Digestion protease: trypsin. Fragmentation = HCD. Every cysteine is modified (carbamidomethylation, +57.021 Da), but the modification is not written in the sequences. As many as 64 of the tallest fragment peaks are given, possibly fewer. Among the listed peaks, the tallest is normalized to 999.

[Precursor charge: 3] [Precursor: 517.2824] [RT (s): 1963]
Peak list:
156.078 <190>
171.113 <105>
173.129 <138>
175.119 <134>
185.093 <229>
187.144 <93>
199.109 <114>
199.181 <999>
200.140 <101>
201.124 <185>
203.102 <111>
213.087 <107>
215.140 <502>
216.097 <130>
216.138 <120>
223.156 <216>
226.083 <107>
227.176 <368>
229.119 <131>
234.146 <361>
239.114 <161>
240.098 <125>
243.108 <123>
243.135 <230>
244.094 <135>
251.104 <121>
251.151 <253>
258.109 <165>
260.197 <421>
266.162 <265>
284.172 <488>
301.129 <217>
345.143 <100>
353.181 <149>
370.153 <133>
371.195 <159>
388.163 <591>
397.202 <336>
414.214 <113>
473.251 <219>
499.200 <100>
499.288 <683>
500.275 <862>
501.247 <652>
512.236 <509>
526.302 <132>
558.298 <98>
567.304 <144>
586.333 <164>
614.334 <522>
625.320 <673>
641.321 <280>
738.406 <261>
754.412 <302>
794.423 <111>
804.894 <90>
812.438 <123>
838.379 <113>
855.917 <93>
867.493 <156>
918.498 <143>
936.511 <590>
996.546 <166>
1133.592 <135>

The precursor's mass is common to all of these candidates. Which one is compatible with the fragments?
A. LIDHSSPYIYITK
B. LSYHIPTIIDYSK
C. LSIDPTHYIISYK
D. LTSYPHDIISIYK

Answer B: LSYHIPTIIDYSK. Count the b and y ions that match: 1 for A, 10 for B, 3 for C and 1 for D.

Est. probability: 0.99
Explained peaks:
a2: 173.13
y3++: 199.11
b2: 201.12
y2-H2O: 216.14
y2: 234.15
SYH-H2O internal: 370.15
SYH internal: 388.16
YHI internal: 414.21
a4: 473.25
b4: 501.25
y4: 512.24
a5: 586.33
b5: 614.33
y5: 625.32
y6: 738.41
b7-H2O: 794.42
b7: 812.44
y8-H2O: 918.50
y8: 936.51
Looks chimeric with: ILETNEMTHEILDEIHK (4+), giving b2 227.18, y2 284.17, y4 526.30, y6 754.41, y7 867.49, y8 996.55, y9 1133.59